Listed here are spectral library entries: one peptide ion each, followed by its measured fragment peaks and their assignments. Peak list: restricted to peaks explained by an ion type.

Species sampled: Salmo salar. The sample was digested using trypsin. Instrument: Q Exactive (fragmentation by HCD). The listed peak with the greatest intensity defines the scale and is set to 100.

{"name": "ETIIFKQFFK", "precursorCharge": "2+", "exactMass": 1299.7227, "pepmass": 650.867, "peaks": {"129.102": [100, "y1-H2O+"], "120.081": [72, "imm F"], "213.087": [33, "b2-H2O+"], "147.113": [29, "y1+"], "844.465": [27, "y6+"], "326.170": [21, "b3-H2O+"], "231.097": [20, "b2+"], "697.399": [20, "y5+"], "102.056": [20, "a1+"], "130.087": [18, "y1-NH3+"], "203.103": [14, "a2+"], "101.072": [14, "imm Q"], "957.555": [12, "y7+"], "199.181": [8, "int II-CO"], "187.144": [7, "int TI-CO"], "551.298": [6, "y4-H2O+"], "276.170": [6, "y2-H2O+"], "215.139": [5, "int TI"], "294.181": [5, "y2+"], "441.255": [5, "y3+"], "404.230": [5, "int FKQ"], "569.305": [5, "y4+"], "344.180": [5, "b3+"], "552.285": [4, "y4-NH3+"], "227.176": [4, "int II"], "439.257": [4, "b4-H2O+"]}}
Assignment confidence: 0.99